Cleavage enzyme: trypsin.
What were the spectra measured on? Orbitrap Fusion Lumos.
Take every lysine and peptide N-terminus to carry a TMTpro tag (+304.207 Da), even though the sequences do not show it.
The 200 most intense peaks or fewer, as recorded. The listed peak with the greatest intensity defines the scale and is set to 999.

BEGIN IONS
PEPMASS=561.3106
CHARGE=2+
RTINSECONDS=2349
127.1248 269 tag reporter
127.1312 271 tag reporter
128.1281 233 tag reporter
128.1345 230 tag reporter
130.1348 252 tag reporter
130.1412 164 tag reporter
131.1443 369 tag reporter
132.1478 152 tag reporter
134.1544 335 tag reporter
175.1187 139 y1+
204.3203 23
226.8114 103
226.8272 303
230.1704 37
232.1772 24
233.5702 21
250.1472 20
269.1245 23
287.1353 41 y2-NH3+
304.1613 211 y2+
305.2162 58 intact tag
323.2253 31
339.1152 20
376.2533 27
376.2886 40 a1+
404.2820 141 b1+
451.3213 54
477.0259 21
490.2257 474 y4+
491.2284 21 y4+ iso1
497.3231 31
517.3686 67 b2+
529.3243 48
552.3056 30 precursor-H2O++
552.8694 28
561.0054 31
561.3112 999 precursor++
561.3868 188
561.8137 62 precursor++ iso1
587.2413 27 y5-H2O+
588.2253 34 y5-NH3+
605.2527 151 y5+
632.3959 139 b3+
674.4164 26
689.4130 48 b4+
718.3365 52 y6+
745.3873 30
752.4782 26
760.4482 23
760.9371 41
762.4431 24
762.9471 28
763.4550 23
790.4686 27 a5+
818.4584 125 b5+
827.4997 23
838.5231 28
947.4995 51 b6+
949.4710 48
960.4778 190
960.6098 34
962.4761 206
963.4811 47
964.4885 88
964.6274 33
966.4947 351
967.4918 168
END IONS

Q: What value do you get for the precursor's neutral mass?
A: 1120.607 Da, found by subtracting 1.00728 from the m/z and multiplying the difference by 2.

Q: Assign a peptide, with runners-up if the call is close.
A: VIN(deam)GEER (prob. 0.99)

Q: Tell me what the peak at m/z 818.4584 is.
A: The signal at m/z 818.4584 is annotated b5+: the first 5 residues (VINGE), charge 1+.

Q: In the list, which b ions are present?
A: b1, b2, b3, b4, b5 and b6.

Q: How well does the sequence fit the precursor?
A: The error is +1.6 ppm, given a calculated m/z of 561.3097.